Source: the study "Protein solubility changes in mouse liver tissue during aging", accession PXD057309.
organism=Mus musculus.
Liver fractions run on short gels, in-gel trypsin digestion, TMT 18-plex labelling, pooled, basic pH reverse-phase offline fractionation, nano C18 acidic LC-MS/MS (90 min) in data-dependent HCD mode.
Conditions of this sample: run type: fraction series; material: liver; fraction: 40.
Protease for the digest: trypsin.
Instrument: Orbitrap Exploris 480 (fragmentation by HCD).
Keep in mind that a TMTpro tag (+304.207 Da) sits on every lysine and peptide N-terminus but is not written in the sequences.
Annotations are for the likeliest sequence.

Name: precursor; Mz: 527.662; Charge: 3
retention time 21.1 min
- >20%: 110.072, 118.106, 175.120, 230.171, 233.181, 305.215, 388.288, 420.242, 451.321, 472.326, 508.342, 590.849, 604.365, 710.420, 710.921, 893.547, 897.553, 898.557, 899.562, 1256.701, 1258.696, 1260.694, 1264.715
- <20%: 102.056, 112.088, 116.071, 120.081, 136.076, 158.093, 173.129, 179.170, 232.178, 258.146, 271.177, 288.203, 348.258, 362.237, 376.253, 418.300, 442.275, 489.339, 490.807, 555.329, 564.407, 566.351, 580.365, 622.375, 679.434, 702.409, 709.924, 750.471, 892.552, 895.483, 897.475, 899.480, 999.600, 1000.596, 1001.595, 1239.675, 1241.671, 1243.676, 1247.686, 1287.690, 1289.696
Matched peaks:
175.120: y1 +R
288.203: y2 +L
472.326: y4 +AL
420.242: b1 +D
490.807: b3^2 +QK
555.329: b4^2 +E
590.849: b5^2 +A
158.093: y1-NH3
271.177: y2-NH3
102.056: imm(E)
112.088: imm(R-NH3)
305.215: intact tag
Call: DQKEALLR (99%)
Modified residues: only the fixed ones
Intensity explained: 23%
From protein: Transducin beta-like protein 3 (Tbl3, Q8C4J7)
Protein positions: 709-716
Protein's organism: Mus musculus
Measured neutral mass: 1579.964 Da
Order not fixed by the main ion series: Q2-K3